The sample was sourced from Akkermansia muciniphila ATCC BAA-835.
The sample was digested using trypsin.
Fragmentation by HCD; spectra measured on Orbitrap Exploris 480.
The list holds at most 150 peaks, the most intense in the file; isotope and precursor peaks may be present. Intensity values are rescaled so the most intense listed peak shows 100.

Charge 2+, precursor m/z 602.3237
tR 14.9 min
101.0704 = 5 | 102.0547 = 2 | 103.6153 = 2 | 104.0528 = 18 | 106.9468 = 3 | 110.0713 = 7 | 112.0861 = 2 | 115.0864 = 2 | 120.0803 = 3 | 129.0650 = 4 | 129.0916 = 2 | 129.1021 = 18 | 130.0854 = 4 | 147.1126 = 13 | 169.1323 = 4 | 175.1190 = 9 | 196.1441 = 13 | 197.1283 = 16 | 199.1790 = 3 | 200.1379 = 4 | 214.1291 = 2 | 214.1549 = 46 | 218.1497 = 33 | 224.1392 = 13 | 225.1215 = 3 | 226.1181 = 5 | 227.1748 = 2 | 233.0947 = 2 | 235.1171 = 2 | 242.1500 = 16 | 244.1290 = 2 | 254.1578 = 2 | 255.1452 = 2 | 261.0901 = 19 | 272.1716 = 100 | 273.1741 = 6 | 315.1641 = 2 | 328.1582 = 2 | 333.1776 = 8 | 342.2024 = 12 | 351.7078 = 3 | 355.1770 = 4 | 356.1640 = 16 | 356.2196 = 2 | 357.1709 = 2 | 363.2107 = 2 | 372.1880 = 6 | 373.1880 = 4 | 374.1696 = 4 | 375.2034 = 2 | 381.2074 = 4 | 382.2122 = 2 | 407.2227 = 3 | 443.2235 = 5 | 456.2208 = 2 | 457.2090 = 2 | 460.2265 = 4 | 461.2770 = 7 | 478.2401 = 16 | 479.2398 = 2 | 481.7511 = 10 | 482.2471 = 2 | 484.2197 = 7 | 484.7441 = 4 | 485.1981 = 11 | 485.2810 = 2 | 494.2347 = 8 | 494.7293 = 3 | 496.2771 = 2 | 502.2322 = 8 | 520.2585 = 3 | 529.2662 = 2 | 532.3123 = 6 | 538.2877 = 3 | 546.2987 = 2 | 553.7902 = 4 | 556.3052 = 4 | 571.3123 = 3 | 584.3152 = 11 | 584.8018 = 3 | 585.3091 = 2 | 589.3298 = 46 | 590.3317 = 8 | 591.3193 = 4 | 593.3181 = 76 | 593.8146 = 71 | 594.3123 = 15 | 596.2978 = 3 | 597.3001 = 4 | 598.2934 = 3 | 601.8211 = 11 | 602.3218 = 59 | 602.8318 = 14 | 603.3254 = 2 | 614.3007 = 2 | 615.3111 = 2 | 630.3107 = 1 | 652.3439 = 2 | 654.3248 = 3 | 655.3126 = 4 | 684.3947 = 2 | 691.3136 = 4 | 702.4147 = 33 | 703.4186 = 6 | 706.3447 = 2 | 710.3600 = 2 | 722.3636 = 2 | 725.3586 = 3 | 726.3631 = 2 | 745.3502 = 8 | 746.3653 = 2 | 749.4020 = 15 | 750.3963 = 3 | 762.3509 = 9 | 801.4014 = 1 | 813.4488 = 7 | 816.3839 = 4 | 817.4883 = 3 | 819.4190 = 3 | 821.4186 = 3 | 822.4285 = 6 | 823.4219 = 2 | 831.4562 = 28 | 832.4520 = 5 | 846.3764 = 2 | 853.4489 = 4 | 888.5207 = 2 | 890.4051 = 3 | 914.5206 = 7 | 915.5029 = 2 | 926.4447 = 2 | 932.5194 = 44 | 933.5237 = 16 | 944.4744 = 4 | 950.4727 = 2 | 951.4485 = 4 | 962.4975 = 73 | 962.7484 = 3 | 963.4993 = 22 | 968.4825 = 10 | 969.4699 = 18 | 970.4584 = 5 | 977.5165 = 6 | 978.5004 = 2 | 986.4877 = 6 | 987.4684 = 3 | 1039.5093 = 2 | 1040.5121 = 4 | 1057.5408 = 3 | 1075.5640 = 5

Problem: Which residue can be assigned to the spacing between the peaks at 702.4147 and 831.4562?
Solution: The gap equals 129.0415 and corresponds to glutamate (E), which has a residue mass of 129.0426.

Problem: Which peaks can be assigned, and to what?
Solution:
- y1 +K, 147.1126
- y2 +A, 218.1497
- y3 +D, 333.1776
- y4 +K, 461.2770
- y5 +A, 532.3123
- y6 +G, 589.3298
- y7 +L, 702.4147
- y7²⁺, 351.7078
- y8 +E, 831.4562
- y9 +M, 962.4975
- y9²⁺, 481.7511
- y10²⁺ +I, 538.2877
- b2 +QI, 242.1500
- b4 +ME, 502.2322
- b9, 986.4877
- b10 +A, 1057.5408
- b10²⁺, 529.2662
- y1-H2O, 129.1021
- y1-NH3, 130.0854
- y2-H2O, 200.1379
- y3-H2O, 315.1641
- y6-H2O, 571.3123
- y7-H2O, 684.3947
- y8-H2O, 813.4488
- y8-H2O²⁺, 407.2227
- b2-H2O, 224.1392
- b2-NH3, 225.1215
- b3-H2O, 355.1770
- b3-NH3, 356.1640
- b4-H2O, 484.2197
- b5-H2O, 597.3001
- b5-NH3, 598.2934
- b6-H2O, 654.3248
- b6-NH3, 655.3126
- b7-H2O, 725.3586
- b8-H2O, 853.4489
- b9-H2O, 968.4825
- b9-NH3, 969.4699
- b9-H2O²⁺, 484.7441
- b10-NH3, 1040.5121
- b10-H2O²⁺, 520.2585
- a1, 101.0704
- a2, 214.1549
- precursor-H2O²⁺, 593.3181
- precursor²⁺, 602.3218
- int(GA), 129.0650
- int(ME-CO), 233.0947
- int(KD), 244.1290
- int(ME), 261.0901
- int(GAKD), 372.1880
- immonium E, 102.0547
- immonium M, 104.0528
- b3-NH3 M+1, 357.1709
- y6 M+1, 590.3317
- precursor-H2O²⁺ M+1, 593.8146
- precursor-H2O²⁺ M+2, 594.3123
- y7 M+1, 703.4186
- b7-H2O M+1, 726.3631
- y8 M+1, 832.4520
- y9 M+1, 963.4993

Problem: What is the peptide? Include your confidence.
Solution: QIMELGAKDAK
Est. probability: 0.99
Likely interfering peptide: ILDLPHKDPR [z=2] - y1 175.1190, b2 227.1748, y2 272.1716, b3 342.2024, y6 749.4020, b7 817.4883, b8 932.5194, y8 977.5165